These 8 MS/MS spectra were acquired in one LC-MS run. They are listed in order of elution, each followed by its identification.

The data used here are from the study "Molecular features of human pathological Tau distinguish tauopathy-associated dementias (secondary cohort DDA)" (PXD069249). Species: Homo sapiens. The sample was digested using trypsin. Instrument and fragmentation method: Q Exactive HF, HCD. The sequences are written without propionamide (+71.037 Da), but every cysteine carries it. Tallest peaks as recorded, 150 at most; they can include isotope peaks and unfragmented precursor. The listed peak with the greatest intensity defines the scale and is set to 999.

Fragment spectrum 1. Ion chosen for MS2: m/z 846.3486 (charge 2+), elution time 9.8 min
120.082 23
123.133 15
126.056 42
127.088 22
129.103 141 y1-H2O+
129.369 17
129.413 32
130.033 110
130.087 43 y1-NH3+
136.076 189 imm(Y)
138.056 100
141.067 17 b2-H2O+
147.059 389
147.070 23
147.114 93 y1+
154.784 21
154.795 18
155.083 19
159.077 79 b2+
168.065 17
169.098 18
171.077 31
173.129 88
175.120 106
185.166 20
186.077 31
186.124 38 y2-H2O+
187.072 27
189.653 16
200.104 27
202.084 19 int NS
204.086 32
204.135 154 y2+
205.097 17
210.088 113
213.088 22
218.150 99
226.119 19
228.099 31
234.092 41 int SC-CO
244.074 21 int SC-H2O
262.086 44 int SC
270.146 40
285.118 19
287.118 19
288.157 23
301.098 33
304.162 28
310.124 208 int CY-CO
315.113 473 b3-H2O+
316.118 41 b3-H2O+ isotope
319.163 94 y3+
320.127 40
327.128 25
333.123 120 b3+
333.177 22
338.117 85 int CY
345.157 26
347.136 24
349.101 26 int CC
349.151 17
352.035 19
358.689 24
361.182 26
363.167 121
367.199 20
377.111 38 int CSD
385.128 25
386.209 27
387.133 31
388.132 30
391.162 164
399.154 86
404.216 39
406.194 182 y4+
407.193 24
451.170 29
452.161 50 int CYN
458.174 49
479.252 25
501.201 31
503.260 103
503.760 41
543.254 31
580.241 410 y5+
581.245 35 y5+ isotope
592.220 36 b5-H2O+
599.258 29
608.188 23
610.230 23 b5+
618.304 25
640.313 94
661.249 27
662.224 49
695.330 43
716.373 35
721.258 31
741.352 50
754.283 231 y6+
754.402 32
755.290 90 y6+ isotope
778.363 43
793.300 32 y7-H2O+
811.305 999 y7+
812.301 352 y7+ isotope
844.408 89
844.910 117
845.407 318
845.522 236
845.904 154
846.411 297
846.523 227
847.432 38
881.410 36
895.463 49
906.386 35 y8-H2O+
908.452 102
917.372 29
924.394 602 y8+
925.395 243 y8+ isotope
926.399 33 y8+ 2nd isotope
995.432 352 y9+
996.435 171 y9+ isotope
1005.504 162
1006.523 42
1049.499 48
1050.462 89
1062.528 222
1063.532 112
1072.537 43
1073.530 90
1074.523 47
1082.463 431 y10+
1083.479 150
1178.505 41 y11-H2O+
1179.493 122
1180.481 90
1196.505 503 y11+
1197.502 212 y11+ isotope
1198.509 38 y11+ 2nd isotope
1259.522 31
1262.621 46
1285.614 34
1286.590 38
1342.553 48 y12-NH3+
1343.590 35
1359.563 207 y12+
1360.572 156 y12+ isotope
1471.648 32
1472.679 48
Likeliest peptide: ASCYNSALGCCSDGK 99%

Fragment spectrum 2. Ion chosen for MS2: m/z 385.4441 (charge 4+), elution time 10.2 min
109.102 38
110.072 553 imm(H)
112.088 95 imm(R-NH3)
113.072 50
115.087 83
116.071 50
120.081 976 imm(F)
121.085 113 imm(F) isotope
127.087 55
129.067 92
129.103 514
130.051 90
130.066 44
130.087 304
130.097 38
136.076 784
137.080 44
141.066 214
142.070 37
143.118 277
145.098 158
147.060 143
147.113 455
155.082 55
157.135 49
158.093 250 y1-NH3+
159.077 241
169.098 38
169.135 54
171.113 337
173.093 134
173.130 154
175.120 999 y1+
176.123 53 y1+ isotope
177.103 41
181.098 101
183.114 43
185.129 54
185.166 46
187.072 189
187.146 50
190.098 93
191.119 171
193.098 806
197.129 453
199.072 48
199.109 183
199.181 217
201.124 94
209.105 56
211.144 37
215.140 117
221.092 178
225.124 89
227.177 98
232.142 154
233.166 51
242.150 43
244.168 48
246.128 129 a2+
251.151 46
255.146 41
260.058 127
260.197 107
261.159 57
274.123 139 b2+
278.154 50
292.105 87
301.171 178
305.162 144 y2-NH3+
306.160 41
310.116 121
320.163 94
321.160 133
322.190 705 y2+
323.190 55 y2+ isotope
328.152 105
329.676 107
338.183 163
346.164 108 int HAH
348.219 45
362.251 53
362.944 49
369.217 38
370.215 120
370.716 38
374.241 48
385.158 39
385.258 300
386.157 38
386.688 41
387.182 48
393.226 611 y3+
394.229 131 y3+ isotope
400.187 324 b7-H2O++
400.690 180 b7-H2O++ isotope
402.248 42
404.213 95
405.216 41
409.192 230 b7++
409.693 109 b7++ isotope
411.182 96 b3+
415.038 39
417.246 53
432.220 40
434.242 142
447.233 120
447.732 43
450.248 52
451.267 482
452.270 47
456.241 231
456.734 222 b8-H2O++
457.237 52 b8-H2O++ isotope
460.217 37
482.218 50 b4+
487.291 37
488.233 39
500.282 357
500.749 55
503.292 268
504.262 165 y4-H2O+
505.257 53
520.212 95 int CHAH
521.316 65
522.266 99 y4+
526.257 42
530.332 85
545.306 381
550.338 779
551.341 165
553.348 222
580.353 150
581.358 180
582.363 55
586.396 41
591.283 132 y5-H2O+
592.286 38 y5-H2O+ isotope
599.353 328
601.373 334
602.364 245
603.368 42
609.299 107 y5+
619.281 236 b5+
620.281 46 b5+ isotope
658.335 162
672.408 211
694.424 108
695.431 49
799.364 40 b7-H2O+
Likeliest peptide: VCHAHPTLSEAFR 99%

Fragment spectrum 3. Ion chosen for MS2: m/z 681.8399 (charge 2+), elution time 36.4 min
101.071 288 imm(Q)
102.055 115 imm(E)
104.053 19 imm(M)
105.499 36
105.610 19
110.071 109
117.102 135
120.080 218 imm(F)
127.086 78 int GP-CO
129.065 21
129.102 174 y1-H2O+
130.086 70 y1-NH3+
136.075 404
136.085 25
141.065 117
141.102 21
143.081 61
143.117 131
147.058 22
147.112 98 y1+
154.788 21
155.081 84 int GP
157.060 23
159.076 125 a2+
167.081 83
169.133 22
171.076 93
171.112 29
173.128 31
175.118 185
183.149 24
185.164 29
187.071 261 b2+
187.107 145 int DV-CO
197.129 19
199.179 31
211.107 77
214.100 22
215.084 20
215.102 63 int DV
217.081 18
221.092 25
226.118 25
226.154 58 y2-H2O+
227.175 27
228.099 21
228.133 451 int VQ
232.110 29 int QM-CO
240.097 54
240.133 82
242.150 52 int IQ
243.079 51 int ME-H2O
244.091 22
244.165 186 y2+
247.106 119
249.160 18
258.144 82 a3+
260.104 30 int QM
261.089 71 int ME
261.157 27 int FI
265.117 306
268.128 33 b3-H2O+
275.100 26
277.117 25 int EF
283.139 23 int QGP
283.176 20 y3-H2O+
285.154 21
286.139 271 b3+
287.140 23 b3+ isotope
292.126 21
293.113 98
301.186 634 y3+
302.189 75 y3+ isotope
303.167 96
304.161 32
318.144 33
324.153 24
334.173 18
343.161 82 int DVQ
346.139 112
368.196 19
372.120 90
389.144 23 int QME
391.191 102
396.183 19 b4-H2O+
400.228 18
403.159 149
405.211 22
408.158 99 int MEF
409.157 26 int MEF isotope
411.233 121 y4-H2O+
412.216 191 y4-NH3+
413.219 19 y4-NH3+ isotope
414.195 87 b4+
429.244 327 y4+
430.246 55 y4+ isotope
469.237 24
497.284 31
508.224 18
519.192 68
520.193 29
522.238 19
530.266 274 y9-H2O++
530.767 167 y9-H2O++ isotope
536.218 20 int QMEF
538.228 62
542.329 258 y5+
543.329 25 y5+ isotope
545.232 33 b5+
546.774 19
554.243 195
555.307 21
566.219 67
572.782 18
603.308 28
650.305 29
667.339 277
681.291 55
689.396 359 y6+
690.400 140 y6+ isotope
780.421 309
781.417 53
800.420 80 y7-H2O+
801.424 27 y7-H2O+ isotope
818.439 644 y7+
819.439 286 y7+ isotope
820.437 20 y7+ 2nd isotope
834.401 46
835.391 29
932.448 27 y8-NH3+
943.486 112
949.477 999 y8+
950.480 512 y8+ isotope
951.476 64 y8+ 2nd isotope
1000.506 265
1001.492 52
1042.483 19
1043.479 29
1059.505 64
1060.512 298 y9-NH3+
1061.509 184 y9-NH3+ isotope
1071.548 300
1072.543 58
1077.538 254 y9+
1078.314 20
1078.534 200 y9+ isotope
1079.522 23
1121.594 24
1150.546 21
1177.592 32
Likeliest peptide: ADVQMEFIQGPK 99%

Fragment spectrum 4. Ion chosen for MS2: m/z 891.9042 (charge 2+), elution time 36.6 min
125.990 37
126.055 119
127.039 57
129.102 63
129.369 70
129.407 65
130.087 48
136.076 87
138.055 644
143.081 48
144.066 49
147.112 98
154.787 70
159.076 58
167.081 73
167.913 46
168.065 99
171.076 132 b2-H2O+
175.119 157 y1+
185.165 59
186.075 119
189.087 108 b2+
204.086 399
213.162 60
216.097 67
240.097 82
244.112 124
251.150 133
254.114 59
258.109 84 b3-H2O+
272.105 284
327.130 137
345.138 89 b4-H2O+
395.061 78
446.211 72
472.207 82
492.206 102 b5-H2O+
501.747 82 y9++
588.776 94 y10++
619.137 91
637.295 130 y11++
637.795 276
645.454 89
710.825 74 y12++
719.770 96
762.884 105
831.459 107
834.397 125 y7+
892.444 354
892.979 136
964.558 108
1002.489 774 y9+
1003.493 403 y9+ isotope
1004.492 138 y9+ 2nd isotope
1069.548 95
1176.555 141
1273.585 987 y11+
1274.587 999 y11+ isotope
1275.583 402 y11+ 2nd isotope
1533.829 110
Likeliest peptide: STSSFPCPAGHFNGFR 90%

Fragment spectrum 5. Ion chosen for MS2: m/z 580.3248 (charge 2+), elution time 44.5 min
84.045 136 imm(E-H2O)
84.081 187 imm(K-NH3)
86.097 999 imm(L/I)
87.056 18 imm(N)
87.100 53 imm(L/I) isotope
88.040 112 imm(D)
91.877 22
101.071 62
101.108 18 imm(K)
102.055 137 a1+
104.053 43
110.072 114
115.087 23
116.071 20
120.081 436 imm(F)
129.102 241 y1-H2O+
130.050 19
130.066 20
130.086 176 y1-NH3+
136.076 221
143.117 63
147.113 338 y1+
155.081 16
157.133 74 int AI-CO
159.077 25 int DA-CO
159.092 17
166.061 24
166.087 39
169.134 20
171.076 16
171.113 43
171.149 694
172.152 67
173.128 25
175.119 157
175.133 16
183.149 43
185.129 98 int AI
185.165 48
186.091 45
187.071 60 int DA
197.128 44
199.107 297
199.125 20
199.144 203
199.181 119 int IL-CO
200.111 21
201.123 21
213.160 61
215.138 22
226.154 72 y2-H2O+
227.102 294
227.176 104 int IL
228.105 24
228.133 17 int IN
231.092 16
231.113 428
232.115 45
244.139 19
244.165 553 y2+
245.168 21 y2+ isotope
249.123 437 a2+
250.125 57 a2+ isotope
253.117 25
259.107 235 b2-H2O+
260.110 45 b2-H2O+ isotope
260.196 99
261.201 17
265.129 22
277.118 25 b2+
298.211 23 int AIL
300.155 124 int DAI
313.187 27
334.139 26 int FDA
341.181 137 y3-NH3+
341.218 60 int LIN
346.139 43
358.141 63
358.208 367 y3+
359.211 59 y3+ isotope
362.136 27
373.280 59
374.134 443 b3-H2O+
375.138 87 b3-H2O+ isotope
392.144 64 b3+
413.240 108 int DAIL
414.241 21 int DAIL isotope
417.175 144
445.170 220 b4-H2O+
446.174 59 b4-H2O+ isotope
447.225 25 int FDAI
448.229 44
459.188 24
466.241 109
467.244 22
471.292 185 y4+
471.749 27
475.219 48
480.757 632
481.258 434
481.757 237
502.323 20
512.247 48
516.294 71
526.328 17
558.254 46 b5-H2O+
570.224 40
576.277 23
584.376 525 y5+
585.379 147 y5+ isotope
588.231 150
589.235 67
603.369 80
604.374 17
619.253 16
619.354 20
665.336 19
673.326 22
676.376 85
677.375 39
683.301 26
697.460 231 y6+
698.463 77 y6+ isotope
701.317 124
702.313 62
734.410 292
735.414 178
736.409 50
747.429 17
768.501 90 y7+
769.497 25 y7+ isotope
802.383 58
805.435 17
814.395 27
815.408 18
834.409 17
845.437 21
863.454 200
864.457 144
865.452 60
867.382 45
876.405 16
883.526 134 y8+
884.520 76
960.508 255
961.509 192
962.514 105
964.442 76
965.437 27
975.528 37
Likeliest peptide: EFDAILINPK 90%
Looks chimeric with: VVPEMTEILK (2+, m/z 579.83): b2+ 199.14, y2+ 260.20, y3+ 373.28, y4+ 502.32, y5+ 603.37, y6+ 734.41, y7+ 863.45, y8+ 960.51

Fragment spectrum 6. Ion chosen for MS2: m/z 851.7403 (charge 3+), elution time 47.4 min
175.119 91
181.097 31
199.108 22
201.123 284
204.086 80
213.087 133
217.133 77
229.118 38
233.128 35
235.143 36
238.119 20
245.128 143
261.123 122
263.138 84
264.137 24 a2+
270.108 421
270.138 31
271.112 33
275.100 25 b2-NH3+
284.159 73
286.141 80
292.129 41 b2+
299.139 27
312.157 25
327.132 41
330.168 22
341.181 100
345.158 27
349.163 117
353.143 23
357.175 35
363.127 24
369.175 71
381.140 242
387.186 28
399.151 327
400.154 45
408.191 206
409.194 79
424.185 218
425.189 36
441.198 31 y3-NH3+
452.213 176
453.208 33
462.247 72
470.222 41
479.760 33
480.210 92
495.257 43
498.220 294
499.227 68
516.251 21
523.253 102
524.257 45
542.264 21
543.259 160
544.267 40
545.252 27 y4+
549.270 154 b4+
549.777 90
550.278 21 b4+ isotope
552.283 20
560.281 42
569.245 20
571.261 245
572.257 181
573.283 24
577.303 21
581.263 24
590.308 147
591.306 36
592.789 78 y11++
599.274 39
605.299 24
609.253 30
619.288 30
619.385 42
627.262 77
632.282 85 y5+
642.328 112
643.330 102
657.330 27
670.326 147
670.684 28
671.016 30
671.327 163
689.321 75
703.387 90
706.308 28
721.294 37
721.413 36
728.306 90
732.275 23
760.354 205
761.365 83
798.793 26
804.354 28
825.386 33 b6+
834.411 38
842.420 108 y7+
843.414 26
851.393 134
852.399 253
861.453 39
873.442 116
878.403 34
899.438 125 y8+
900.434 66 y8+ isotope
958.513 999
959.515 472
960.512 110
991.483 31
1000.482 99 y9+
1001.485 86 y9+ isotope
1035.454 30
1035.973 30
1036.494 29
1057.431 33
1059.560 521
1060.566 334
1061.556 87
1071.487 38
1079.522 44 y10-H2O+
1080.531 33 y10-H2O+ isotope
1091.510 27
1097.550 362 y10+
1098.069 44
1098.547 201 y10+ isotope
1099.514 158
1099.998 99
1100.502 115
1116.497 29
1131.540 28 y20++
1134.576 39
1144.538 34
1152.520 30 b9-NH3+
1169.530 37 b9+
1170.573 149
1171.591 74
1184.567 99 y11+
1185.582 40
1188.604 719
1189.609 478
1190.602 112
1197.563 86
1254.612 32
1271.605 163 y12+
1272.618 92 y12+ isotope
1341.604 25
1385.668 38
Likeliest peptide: YQKEEFCGLLSSPTGPLSSCHK 90%

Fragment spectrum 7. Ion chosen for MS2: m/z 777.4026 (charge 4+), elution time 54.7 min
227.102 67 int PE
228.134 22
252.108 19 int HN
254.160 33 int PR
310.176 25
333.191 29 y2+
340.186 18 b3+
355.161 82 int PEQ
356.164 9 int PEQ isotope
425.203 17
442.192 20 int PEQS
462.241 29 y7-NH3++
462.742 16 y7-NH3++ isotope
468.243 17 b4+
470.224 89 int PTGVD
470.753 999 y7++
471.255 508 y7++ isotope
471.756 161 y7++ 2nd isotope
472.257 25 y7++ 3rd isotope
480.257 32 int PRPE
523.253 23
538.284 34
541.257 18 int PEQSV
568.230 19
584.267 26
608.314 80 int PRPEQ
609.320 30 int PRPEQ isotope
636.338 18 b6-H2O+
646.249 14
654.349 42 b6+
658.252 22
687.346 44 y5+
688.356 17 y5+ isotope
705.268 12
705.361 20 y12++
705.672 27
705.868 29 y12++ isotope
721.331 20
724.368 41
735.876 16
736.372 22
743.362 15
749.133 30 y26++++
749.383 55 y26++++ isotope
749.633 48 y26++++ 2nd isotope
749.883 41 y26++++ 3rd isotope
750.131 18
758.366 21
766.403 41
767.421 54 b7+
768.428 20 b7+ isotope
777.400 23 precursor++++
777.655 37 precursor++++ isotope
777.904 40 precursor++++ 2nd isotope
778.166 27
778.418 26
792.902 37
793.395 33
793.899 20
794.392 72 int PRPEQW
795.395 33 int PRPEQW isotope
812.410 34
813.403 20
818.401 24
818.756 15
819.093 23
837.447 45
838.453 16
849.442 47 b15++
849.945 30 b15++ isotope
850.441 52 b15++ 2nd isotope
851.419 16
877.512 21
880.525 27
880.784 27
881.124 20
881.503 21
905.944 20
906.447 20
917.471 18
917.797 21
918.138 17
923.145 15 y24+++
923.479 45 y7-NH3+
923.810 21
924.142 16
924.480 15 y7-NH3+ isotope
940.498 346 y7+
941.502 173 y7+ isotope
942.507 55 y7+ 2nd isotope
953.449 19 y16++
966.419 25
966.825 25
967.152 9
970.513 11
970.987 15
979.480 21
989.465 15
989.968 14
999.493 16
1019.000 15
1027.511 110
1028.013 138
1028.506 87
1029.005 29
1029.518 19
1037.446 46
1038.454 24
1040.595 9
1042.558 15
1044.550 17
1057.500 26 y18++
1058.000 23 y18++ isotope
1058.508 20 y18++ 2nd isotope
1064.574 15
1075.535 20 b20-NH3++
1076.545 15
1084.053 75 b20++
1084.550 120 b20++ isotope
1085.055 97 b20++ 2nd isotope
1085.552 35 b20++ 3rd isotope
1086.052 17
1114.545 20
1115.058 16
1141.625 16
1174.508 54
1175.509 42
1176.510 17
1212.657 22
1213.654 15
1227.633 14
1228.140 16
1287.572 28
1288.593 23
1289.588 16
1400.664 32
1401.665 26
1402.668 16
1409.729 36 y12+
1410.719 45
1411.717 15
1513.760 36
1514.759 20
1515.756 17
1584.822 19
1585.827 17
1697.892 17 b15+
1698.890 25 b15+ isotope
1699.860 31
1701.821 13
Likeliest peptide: IPEQSVLLLHACAHNPTGVDPRPEQWK 90%

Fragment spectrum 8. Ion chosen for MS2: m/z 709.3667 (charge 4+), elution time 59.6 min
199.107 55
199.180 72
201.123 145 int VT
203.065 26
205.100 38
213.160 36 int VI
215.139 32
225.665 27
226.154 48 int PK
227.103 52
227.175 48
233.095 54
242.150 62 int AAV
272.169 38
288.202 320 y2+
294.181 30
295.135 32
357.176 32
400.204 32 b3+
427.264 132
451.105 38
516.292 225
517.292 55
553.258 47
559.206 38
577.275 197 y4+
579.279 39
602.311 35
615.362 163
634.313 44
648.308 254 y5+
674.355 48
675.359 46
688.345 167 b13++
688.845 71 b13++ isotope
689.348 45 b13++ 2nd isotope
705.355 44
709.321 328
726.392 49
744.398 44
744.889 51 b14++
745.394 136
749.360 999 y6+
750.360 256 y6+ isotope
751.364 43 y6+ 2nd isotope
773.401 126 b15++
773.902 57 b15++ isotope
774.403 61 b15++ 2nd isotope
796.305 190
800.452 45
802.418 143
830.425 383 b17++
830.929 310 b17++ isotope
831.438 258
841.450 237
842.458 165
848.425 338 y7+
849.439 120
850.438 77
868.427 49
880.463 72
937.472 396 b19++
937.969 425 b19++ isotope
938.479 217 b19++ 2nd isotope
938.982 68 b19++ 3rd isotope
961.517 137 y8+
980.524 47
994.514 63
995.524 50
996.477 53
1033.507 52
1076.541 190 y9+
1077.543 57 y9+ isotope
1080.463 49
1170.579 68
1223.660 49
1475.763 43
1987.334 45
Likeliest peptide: CPKPVIAAVHGGCIGGGVDLVTACDIR 90%
Looks chimeric with: KANIPIMDTGENPEVPFPR (3+, m/z 709.03): y2+ 272.17, b4+ 427.26, y4+ 516.29, y5+ 615.36, y6+ 744.40, y7+ 841.45, b11+ 1170.58